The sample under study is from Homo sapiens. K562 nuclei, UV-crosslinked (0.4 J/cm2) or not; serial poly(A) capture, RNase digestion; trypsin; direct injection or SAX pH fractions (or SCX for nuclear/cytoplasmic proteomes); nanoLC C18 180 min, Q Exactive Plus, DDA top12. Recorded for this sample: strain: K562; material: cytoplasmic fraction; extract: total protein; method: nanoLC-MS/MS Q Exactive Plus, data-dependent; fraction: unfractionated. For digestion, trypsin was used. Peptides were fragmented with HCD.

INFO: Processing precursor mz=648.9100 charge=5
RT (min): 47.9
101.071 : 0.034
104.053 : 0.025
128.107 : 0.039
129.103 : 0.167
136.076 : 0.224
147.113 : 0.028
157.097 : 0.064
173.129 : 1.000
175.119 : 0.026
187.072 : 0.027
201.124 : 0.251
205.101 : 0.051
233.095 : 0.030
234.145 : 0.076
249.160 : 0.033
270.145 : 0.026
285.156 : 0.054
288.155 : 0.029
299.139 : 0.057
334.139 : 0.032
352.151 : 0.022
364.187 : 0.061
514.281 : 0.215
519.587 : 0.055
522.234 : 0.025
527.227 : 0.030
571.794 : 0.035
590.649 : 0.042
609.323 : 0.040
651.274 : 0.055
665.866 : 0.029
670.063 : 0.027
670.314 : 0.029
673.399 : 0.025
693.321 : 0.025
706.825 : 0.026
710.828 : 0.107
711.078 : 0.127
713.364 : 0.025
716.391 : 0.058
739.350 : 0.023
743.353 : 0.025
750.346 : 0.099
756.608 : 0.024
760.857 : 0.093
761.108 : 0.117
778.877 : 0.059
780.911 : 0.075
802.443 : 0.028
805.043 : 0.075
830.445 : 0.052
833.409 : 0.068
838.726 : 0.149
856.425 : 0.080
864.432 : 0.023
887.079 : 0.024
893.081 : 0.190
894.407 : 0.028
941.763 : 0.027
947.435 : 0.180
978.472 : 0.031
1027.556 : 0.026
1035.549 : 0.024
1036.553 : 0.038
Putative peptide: SISLYYTGEKGQNQDYRGGKNSTWSGESK
How sure: highly likely
Other contenders: none in contention
PTMs: none
Chemical formula: C139H210N40O50
Monoisotopic mass: 3239.5119 Da
Error: +0.5 ppm
Matched intensity: 55%
Precursor neutral mass: 3239.514 Da
Residues the ladder does not order: S1-I2, G8-K10, G11-D15, Y16-T23, W24-E27
Peak identities: 147.11 y1, 234.15 y2, 693.32 y6, 778.88 y14(2+), 519.59 y14(3+), 805.04 y22(3+), 838.73 y23(3+), 893.08 y24(3+), 947.44 y25(3+), 201.12 b2, 288.16 b3, 571.79 b10(2+), 129.10 y1-H2O, 270.15 b3-H2O, 173.13 a2, 187.07 int. GE, 364.19 int. SLY, 101.07 Q immonium, 136.08 Y immonium